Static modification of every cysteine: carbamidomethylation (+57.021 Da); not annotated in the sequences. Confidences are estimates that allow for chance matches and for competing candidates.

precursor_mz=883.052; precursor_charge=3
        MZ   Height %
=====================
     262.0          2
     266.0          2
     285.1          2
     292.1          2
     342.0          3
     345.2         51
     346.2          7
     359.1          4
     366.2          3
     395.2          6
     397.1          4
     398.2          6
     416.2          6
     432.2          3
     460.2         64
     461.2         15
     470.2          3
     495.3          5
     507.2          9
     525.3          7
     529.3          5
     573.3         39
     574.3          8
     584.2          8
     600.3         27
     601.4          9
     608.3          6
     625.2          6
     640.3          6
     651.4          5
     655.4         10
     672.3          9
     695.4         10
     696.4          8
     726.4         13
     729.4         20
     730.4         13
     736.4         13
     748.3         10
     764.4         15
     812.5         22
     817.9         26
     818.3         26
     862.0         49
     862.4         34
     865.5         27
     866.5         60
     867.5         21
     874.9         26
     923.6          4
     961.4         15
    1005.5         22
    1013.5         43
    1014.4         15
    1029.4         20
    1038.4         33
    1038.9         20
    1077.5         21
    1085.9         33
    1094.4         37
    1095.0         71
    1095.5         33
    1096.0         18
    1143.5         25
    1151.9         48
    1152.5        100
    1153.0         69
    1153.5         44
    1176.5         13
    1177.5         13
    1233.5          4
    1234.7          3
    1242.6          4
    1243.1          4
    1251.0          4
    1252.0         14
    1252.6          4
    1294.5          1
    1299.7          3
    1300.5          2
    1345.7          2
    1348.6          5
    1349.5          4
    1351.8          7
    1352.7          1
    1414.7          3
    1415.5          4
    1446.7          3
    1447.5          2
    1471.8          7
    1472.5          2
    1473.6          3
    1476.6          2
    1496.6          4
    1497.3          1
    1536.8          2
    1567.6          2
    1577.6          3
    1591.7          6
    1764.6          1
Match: AGHGFNAATGEYGDM[Oxidation]FEM[Oxidation]GVIDPTK (confidence 99%)
Modifications: oxidation on M15 and oxidation on M18
Chemical formula: C114H167N29O40S2
Theoretical neutral mass: 2646.1367 Da
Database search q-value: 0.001
Protein: Chaperonin GroEL (groEL, A0A1E7YW66)
Species: Acidithiobacillus caldus
Neutral mass: 2646.134 Da
Order not shown by the fragments: A1-H3, G4-F5, T9-E11, E17-M18, P23-K25
Annotation: 345.2 y3 | 460.2 y4 | 573.3 y5 | 672.3 y6 | 729.4 y7 | 1005.5 y9 | 1152.5 y10 | 1299.7 y11 | 1414.7 y12 | 736.4 y13++ | 817.9 y14++ | 961.4 y17++ | 266.0 b3 | 470.2 b5 | 584.2 b6 | 726.4 b8 | 1013.5 b11 | 507.2 b11++ | 1176.5 b12 | 1233.5 b13 | 1348.6 b14 | 748.3 b15++ | 1038.4 b20++ | 1094.4 b21++ | 1151.9 b22++ | 866.5 b10-H2O | 608.3 b13-H2O++ | 655.4 b7 or y6-NH3 | 1029.4 b20-NH3++ or b20-H2O++ | 1085.9 b21-H2O++ or b21-NH3++ | 461.2 y4 iso1 | 574.3 y5 iso1 | 867.5 b10-H2O iso1 | 1014.4 b11 iso1 | 1234.7 b13 iso1 | 1300.5 y11 iso1 | 1349.5 b14 iso1

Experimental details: The sample was prepared from Acidithiobacillus caldus. Conditions of this sample: material: planktonic cells. Proteolysis: trypsin. Acquisition instrument: LTQ Orbitrap Elite. Expect fragment mass errors of up to 0.5 m/z.